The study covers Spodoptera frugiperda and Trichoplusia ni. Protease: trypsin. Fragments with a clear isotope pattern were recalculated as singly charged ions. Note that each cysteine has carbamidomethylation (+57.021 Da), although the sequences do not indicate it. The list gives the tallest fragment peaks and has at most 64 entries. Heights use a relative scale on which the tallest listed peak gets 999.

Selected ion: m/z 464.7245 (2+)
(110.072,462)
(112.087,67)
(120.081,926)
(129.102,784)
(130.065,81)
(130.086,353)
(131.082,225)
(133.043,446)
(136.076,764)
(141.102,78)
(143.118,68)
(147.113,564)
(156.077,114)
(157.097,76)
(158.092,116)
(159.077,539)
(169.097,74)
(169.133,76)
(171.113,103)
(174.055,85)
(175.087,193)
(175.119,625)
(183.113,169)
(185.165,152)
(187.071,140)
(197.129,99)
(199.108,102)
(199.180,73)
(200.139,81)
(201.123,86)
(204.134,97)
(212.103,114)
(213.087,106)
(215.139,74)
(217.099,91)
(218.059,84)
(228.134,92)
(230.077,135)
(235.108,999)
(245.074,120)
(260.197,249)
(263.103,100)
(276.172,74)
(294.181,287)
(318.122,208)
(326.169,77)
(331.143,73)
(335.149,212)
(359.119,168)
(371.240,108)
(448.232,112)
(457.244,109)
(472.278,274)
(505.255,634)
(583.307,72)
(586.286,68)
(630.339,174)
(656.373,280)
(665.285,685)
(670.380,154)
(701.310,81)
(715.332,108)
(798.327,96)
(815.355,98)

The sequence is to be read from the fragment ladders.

The precursor's neutral mass is 927.434 Da, given m/z 464.7245 and charge 2+.

y series (read from the C-terminus; start 19.018, water plus a proton):
y1 147.113: +128.095 = K
y2 294.181: +147.068 = F
y3 457.244: +163.063 = Y
y4 586.286: +129.042 = E
y5 701.310: +115.024 = D
y6 815.355: +114.045 = N
From the end of the y ladder to the whole peptide (MH+): 113.09 = L/I

LNDEYFK, calculated mass 927.434 Da, is the peptide that was matched. The steps do not tell L from I, so the letters chosen there are not shown by the ladders.

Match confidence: almost certain, 99%
Identified fragments:
120.081,immonium F
129.102,y1-H2O
136.076,immonium Y
147.113,y1
130.086,y1-NH3
294.181,y2
359.119,NDE internal
457.244,y3
815.355,y6
798.327,y6-NH3
228.134,b2
701.310,y5
200.139,a2
276.172,y2-H2O
586.286,y4